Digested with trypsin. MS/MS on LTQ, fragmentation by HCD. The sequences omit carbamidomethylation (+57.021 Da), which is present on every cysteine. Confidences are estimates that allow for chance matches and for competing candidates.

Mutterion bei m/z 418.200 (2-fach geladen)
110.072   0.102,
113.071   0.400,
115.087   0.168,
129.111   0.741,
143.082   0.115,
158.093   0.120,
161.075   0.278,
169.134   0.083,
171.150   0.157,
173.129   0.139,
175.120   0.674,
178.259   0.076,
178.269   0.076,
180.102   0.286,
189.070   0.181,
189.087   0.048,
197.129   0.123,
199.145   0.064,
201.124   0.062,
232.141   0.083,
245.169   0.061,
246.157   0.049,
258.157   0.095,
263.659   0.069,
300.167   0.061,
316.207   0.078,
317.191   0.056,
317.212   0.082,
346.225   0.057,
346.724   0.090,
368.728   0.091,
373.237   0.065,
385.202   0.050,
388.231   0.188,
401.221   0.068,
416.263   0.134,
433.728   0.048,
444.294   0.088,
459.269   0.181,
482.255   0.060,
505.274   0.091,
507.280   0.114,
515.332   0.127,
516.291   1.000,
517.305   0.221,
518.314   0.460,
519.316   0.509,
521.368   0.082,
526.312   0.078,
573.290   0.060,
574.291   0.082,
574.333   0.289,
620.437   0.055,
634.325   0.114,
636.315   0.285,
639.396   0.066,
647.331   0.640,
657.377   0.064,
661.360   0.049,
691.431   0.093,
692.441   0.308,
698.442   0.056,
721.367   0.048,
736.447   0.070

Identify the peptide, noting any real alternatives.
1) GMMGAAAAR, probability 0.99

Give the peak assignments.
158.093  y1-NH3
161.075  a2
175.120  y1
189.070  b2
246.157  y2
300.167  y3-NH3
317.191  y3
388.231  y4
459.269  y5
516.291  y6
647.331  y7